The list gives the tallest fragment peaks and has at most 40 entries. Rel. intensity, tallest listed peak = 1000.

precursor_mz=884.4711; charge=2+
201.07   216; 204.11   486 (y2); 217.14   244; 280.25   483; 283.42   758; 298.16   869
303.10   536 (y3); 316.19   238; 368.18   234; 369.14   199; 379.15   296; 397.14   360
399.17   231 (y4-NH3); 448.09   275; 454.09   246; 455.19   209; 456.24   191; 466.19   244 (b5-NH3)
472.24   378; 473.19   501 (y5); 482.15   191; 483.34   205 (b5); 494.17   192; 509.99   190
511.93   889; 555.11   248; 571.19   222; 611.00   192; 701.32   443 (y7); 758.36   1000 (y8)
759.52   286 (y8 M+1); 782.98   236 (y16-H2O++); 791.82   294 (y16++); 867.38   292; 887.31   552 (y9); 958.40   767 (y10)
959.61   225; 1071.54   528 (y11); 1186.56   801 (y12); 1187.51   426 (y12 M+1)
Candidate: NAPVTVDLAEGPMGLVGK
Match confidence: very high, 99%
Modifications: none | Chemical formula: C77H130N20O25S | Calculated monoisotopic mass: 1766.9237 Da | Intensity explained: 49% | Backbone bonds with an ion: 11 of 17 | Protein match: ESX secretion system protein YukB (yukB, C0SPA7) | Protein positions: 409-426 | Taxon: Bacillus subtilis | Observed mass: 1766.928 Da | Residues the ladder does not order: N1-A2, P3-T5, P12-M13, G14-L15, G17-K18

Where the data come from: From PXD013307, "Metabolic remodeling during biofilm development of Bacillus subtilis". Species sampled: Bacillus subtilis subsp. subtilis NCIB 3610 = ATCC 6051 = DSM 10. The sample: strain: NCIB 3610; material: pellicle biofilm cells; time: 32 h. The enzyme used for digestion was trypsin. Precursor fragmentation: HCD. MS2 resolution: low (0.5 m/z tolerance).